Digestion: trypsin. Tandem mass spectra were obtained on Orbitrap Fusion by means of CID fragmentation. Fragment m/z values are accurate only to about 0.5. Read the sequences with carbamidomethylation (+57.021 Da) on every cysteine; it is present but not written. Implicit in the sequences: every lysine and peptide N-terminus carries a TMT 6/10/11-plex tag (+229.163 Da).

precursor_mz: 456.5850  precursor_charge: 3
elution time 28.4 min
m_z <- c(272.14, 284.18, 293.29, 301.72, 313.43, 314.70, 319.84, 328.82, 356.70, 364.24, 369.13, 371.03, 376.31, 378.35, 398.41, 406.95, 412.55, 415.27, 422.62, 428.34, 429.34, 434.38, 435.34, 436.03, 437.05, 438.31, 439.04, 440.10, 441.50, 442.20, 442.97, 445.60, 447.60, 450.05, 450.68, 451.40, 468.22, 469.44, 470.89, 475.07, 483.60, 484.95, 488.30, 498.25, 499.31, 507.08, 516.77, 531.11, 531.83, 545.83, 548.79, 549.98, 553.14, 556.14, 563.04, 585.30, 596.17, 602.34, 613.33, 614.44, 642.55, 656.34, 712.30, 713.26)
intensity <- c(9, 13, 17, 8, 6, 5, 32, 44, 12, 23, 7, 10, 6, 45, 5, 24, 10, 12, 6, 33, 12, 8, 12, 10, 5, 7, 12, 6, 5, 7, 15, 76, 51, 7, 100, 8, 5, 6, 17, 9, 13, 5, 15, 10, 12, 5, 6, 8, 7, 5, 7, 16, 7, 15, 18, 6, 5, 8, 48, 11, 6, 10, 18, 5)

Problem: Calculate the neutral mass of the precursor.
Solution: 1366.733 Da [(m/z − 1.00728) × 3].

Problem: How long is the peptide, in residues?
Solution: Length: 11 residues.

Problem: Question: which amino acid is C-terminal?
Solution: It is arginine (R).

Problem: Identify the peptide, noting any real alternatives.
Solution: MHSAVGQGVPR
ID confidence: 0.99

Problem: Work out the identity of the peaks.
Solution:
* 272.14 = y2
* 371.03 = y3
* 428.34 = y4
* 556.14 = y5
* 613.33 = y6
* 712.30 = y7
* 356.70 = y7 2+
* 436.03 = y9 2+
* 498.25 = b2
* 585.30 = b3
* 293.29 = b3 2+
* 656.34 = b4
* 328.82 = b4 2+
* 378.35 = b5 2+
* 406.95 = b6 2+
* 470.89 = b7 2+
* 499.31 = b8 2+
* 548.79 = b9 2+
* 450.68 = precursor-H2O 3+
* 429.34 = y4 iso1
* 614.44 = y6 iso1
* 713.26 = y7 iso1

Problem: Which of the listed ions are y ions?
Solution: y2, y3, y4, y5, y6, y7 and y9.

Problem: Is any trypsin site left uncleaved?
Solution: No missed sites.